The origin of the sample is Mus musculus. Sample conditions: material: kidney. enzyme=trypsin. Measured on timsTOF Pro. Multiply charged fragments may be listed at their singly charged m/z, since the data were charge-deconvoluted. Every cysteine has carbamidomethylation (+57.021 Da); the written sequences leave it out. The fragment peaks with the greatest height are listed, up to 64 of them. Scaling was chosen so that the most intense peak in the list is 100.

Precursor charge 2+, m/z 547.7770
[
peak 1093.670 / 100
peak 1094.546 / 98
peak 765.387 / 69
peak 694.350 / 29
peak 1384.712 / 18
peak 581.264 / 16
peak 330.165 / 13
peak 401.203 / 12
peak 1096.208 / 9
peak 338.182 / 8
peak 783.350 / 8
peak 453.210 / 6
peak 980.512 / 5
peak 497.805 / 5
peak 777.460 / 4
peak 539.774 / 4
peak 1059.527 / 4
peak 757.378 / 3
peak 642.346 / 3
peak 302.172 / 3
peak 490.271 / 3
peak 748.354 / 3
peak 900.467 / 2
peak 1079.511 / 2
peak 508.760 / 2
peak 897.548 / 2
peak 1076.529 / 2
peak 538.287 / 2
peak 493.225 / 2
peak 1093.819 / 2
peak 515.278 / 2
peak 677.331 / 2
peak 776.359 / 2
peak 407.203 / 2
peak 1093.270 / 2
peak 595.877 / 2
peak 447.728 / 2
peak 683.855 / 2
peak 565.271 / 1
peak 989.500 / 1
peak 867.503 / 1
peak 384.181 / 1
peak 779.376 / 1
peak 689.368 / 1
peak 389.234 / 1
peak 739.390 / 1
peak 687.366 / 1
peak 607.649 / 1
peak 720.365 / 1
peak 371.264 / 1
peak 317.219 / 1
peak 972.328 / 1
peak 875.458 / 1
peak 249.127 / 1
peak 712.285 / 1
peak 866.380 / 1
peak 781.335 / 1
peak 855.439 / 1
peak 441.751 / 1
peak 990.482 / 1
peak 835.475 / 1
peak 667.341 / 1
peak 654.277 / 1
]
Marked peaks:
- 338.18: y2
- 453.21: y3
- 581.26: y4
- 694.35: y5
- 765.39: y6
- 330.17: b2
- 401.20: b3
- 642.35: b5
- 757.38: b6
- 677.33: y5-NH3
- 748.35: y6-NH3
- 384.18: b3-NH3
- 302.17: a2
- 1094.55: parent
Proposed peptide: DK(hib)ALQDYR 90%
Monoisotopic mass: 1093.5404 Da
Backbone bonds with an ion: 5 of 7
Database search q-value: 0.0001
Protein match: 26S proteasome regulatory subunit 10B (Psmc6, P62334)
Residues: 6-13
Observed mass: 1093.539 Da
Stretches of unproven order: D1-K2, Y7-R8